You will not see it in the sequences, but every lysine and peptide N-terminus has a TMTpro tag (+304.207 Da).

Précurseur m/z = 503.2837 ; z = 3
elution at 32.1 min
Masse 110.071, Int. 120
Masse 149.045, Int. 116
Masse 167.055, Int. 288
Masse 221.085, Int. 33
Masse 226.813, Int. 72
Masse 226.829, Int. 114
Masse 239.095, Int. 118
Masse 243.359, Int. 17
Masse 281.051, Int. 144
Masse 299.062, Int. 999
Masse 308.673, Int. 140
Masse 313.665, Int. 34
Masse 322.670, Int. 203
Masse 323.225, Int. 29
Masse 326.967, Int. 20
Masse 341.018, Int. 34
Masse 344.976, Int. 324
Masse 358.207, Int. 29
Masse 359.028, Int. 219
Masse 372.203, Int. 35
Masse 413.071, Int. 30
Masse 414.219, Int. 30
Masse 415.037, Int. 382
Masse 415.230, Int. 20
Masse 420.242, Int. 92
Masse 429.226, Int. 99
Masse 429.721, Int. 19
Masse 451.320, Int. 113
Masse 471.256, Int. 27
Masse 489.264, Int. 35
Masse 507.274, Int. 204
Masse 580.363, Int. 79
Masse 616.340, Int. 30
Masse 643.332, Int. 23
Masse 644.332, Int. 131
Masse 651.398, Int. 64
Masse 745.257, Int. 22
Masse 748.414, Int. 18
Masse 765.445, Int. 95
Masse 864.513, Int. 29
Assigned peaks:
| m/z | ion |
|---|---|
| 110.07 | imm. H |
| 313.67 | b3-H2O++ |
| 322.67 | b3++ |
| 372.20 | b4++ |
| 420.24 | b1 |
| 429.23 | b5++ |
| 451.32 | y1 |
| 489.26 | b2-H2O |
| 507.27 | b2 |
| 580.36 | y2 |
| 616.34 | a3 |
| 644.33 | b3 |
| 651.40 | y3 |
| 748.41 | y4-NH3 |
| 765.45 | y4 |
| 864.51 | y5 |
Proposed sequence: N[Deamidated]SHVNAEK
ID confidence: confident
Chemical formula: C52[13C]14H108N14[15N]4O21 | Monoisotopic mass: 1506.8288 Da | Precursor mass error: +0.3 ppm | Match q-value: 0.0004 | Neutral mass: 1506.829 Da | Order not shown by the fragments: none

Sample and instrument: The protease used was trypsin. The measurements were made on Orbitrap Fusion Lumos.